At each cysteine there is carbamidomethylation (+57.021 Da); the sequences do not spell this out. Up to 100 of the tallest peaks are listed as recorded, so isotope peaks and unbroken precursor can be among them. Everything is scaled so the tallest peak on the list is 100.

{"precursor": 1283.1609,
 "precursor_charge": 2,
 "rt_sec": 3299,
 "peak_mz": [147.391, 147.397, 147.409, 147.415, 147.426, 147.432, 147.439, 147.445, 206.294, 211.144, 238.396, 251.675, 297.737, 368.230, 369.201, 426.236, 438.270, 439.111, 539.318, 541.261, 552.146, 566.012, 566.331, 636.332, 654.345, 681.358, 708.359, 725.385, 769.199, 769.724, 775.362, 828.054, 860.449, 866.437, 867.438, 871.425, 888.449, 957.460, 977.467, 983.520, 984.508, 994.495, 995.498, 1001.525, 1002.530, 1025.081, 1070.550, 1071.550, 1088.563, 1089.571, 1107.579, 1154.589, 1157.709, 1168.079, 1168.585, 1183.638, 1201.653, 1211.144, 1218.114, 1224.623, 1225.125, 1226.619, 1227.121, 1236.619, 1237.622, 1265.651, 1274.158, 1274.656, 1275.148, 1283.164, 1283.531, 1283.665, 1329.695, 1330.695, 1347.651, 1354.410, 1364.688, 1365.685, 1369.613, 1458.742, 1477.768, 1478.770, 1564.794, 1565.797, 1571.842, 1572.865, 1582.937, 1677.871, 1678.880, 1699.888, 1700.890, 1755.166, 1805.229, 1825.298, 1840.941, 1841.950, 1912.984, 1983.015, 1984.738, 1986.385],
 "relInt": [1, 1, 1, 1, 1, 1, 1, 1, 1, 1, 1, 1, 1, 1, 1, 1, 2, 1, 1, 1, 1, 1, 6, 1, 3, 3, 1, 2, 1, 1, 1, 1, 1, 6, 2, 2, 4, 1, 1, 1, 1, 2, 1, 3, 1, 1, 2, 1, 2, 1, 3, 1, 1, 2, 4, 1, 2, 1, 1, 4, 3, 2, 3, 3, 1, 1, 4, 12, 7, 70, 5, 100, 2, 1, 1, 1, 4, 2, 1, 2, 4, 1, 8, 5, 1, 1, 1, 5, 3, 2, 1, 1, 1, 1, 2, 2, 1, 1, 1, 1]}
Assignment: LPLNTDAYLSLQELQGQDPTHLV (99%)
Mods: none; Formula: C114H181N29O38; Monoisotopic mass: 2564.3122 Da; Precursor mass error: -1.9 ppm; Bond coverage: 19 of 22; Measured neutral mass: 2564.307 Da; Residues whose order the peaks leave open: L3-N4, G16-Q17, P19-T20
Annotation:
b2: 211.144
y3: 368.230
internal PLNT: 426.236
b4: 438.270
b5: 539.318
internal PLNTD: 541.261
y5: 566.331
b6-H2O: 636.332
b6: 654.345
y6: 681.358
b7-NH3: 708.359
b7: 725.385
a8: 860.449
y8: 866.437
y8 13C: 867.438
b8-NH3: 871.425
b8: 888.449
y9-NH3: 977.467
b9-H2O: 983.520
b9-NH3: 984.508
y9: 994.495
y9 13C: 995.498
b9: 1001.525
b9 13C: 1002.530
b10-H2O: 1070.550
b10-H2O 13C: 1071.550
b10: 1088.563
b10 13C: 1089.571
y10: 1107.579
b21 2+: 1168.079
b21 2+ 13C: 1168.585
b11-H2O: 1183.638
b11: 1201.653
y22-NH3 2+: 1218.114
b22 2+: 1224.623
b22 2+ 13C: 1225.125
y22 2+: 1226.619
y22 2+ 13C: 1227.121
y11: 1236.619
y11 13C: 1237.622
p-H2O 2+: 1274.158
p-NH3 2+: 1274.656
p-NH3 2+ 13C: 1275.148
p 2+: 1283.164
p 2+ 13C: 1283.665
b12: 1329.695
b12 13C: 1330.695
y12-NH3: 1347.651
y12: 1364.688
y12 13C: 1365.685
b13: 1458.742
y13: 1477.768
y13 13C: 1478.770
y14: 1564.794
y14 13C: 1565.797
b14: 1571.842
y15: 1677.871
y15 13C: 1678.880
b15: 1699.888
b15 13C: 1700.890
y16: 1840.941
y16 13C: 1841.950

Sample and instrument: Sample conditions: run type: standard. Fragmentation | HCD. The sample consists of synthetic peptides.